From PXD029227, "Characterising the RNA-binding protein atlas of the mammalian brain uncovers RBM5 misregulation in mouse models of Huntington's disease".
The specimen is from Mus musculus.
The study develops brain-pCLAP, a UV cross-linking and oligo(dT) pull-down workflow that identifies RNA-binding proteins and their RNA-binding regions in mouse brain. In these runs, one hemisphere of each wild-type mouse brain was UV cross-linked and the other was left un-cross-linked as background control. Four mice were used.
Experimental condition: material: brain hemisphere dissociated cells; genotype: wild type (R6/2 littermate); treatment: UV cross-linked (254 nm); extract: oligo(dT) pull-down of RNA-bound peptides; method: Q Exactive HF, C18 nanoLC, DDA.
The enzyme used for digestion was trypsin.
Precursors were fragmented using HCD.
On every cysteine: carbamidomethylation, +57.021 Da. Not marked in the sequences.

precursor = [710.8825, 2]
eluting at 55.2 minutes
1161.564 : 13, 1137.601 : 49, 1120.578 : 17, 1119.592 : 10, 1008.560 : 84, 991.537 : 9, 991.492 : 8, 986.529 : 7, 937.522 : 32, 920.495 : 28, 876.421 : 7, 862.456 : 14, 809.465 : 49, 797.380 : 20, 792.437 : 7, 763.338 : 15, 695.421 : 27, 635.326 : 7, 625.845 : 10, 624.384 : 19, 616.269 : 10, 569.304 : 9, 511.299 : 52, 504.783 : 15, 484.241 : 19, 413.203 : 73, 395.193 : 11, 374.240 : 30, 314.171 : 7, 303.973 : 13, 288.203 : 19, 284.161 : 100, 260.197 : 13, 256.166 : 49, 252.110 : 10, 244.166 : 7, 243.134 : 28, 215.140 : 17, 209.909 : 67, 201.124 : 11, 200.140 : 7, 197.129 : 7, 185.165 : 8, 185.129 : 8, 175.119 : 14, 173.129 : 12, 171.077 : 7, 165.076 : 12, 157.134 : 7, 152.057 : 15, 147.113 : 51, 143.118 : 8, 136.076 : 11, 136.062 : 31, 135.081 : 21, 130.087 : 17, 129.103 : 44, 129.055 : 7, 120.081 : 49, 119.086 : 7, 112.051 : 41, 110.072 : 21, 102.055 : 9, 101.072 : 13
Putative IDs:
1. [+27.9949]-AALEAQNALHNIK	good, 90%
Modified residues: formylation on the N-terminus; Formula: C61H101N19O20; Precursor mass error: +2.4 ppm; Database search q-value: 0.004; Protein's organism: Mus musculus; Precursor neutral mass: 1419.750 Da; Order taken from the database: A1-A2
Annotation: 101.072 Q immonium, 102.055 E immonium, 110.072 H immonium, 129.103 y1-H2O, 130.087 y1-NH3, 147.113 y1, 157.134 internal AL-CO, 171.077 b2, 185.129 internal AL, 215.140 internal LE-CO, 243.134 internal LE, 252.110 internal HN, 256.166 a3, 260.197 y2, 284.161 b3, 314.171 internal ALE, 374.240 y3, 395.193 b4-H2O, 413.203 b4, 484.241 b5, 504.783 y9(2+), 511.299 y4, 569.304 y10(2+), 624.384 y5, 625.845 y11(2+), 695.421 y6, 792.437 y7-NH3, 797.380 b8, 809.465 y7, 920.495 y8-NH3, 937.522 y8, 991.537 y9-NH3, 1008.560 y9, 1119.592 y10-H2O, 1120.578 y10-NH3, 1137.601 y10, 1161.564 b11